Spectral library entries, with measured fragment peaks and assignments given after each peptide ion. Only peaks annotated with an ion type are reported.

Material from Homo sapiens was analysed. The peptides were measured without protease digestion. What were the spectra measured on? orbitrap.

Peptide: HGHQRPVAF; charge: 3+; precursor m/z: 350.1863
<110.072, 18> "immonium H"
<120.081, 62> "immonium F"
<166.086, 42> "y1"
<195.088, 14> "b2"
<237.123, 6> "y2"
<314.135, 4> "b3-H2O"
<398.204, 4> "b7-NH3^2"
<616.306, 13> "b5"
<713.357, 15> "b6"
<784.432, 100> "a7"
<812.426, 70> "b7"
<855.470, 33> "a8"
<883.465, 39> "b8"
How sure: 0.99